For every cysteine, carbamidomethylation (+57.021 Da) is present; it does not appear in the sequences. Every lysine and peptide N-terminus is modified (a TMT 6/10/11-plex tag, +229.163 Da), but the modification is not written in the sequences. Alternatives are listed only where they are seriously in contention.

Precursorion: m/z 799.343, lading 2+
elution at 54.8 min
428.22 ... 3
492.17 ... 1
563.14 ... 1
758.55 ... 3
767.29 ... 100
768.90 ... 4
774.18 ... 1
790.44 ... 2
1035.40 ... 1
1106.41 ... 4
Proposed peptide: M(ox)DMNSPNPCMR
Probability correct: 0.90
Next best: n/a
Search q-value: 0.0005
From protein: glutamine--tRNA ligase (PAPYR_2615, A0ABQ8URK0)
Residues: 385-395
Organism: Paratrimastix pyriformis
Annotation: 492.17 -> b2, 563.14 -> y4, 1035.40 -> b7, 1106.41 -> y9

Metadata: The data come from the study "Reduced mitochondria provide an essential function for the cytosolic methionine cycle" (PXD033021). Species sampled: Paratrimastix pyriformis. Recorded for this sample: material: cells; tmt channels: differential centrifugation subcellular fractions (LOPIT). For digestion, trypsin was used. Tandem mass spectra were obtained on Orbitrap Fusion by means of CID fragmentation. Fragments were measured at unit resolution, so match them within 0.5 m/z.